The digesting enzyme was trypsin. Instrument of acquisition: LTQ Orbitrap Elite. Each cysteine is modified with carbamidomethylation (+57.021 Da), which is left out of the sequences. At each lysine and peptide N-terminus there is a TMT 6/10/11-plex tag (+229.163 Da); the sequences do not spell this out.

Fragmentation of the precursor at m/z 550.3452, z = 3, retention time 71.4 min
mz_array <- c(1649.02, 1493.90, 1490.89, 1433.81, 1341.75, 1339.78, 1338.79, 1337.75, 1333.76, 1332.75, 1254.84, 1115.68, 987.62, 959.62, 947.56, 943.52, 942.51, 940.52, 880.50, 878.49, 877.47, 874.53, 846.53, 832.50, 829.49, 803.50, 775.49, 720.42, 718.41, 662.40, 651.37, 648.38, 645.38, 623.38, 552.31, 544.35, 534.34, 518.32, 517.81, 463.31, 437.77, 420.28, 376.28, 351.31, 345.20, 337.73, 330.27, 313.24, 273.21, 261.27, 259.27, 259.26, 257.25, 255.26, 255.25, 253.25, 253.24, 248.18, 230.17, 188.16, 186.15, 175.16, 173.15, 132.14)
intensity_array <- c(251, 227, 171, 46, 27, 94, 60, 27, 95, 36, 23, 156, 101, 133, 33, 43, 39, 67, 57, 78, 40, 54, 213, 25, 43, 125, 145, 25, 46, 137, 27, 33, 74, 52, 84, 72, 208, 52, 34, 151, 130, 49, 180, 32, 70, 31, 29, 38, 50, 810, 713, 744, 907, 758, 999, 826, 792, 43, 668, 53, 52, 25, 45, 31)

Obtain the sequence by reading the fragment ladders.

At charge 3+, a precursor m/z of 550.3452 gives a neutral mass of 1648.014 Da.

y ladder, read from the C-terminal end, beginning with water plus a proton (19.018):
y1 376.28: +357.26 = K(+229.16)
y2 463.31: +87.03 = S
y3 534.34: +71.03 = A
y4 662.40: +128.06 = Q
y5 775.49: +113.09 = L/I
y6 846.53: +71.04 = A
y7 947.56: +101.03 = T
End of the y ladder to MH+: 701.46 = a gap that fits D + K(+229.16), after taking off the terminal +229.16 (order open)

b series, read from the N-terminus, starting from a proton (1.007):
b1 345.20: +344.19 = D with the terminal +229.16
b3 803.50: +458.30 = a gap that fits K(+229.16) + T (order open)
b4 874.53: +71.03 = A
b5 987.62: +113.09 = L/I
b6 1115.68: +128.06 = Q
Whole peptide (MH+, less water) minus the last b ion: 515.33 = an open gap

The complement of y 947.56 lies 357.27 from b 345.20: K(+229.16)

Match = DKTALQASK, mass (calc.) = 1648.013 Da. The masses do not tell L from I, so that choice is not read from the ladders.

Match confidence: 0.99
Annotation: intact tag (230.17), b1+ (345.20), y1+ (376.28), b4++ (437.77), y2+ (463.31), y3+ (534.34), parent-H2O+++ (544.35), y4-NH3+ (645.38), y4+ (662.40), y5+ (775.49), b3+ (803.50), y6-NH3+ (829.49), y6+ (846.53), b4+ (874.53), y7+ (947.56), a5+ (959.62), b5+ (987.62), b6+ (1115.68), parent+ (1649.02)